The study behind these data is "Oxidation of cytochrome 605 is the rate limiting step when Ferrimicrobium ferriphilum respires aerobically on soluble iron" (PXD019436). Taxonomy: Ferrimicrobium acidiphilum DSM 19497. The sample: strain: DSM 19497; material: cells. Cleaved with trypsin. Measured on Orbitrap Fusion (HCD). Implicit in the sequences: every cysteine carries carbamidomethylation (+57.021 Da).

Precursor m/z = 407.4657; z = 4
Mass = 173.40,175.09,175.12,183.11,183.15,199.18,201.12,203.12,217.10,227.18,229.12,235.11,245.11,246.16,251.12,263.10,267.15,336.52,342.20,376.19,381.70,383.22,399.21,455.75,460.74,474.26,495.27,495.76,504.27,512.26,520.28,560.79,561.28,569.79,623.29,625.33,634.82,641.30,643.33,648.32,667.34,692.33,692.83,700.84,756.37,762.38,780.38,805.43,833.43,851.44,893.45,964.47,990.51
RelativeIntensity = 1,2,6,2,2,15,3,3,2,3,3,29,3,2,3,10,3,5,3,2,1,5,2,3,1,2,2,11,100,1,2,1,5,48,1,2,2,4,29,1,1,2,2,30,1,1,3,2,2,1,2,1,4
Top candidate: LLDFMPIREEHAR
Conf.: firm
Monoisotopic mass: 1625.8348 Da
Cleavages seen: 11 of 12
Stretches of unproven order: none
Annotation: 175.12 (y1); 199.18 (a2); 201.12 (internal LD-CO); 227.18 (b2); 229.12 (internal LD); 235.11 (internal DF-CO); 246.16 (y2); 263.10 (internal DF); 336.52 (y8(3+)); 342.20 (b3); 376.19 (internal LDF); 383.22 (y3); 399.21 (y6(2+)); 455.75 (y7(2+)); 495.27 (y8-H2O(2+)); 495.76 (y8-NH3(2+)); 504.27 (y8(2+)); 512.26 (y4); 560.79 (y9-H2O(2+)); 561.28 (y9-NH3(2+)); 569.79 (y9(2+)); 623.29 (y5-H2O); 625.33 (internal PIREE); 634.82 (y10-NH3(2+)); 641.30 (y5); 643.33 (y10(2+)); 692.33 (y11-NH3(2+)); 692.83 (y11-NH3(2+) iso1); 700.84 (y11(2+)); 780.38 (y6-NH3); 990.51 (y8-NH3)